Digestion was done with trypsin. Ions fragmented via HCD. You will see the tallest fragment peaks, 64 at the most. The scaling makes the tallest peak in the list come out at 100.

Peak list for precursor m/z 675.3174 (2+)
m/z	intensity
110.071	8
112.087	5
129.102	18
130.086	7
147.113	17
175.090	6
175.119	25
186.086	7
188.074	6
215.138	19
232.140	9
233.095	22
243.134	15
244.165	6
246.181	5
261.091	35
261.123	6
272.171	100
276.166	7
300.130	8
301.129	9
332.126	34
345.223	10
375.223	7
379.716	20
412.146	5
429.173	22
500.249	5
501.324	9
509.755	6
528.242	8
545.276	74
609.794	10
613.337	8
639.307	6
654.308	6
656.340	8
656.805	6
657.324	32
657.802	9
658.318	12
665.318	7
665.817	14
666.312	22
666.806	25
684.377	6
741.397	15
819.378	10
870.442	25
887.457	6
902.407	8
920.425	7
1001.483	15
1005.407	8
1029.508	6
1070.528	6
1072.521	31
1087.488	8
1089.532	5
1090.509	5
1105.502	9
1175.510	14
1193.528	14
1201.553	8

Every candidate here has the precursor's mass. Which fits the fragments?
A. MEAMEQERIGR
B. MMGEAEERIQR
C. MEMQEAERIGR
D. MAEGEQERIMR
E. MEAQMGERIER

A: MEAMEQERIGR.

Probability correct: 0.99
Identified fragments:
Imm-R-NH3 112.087
y1 175.119
y2 232.140
a2 233.095
b2 261.091
b3 332.126
y3 345.223
y6++ 379.716
y4 501.324
y8++ 509.755
y9++ 545.276
y10++ 609.794
y5-NH3 613.337
prec-H2O++ 666.312
prec-NH3++ 666.806
y6-NH3 741.397
y7-NH3 870.442
y7 887.457
y8-NH3 1001.483
b8 1005.407
y9-NH3 1072.521
y9 1089.532
b10 1175.510
y10-NH3 1201.553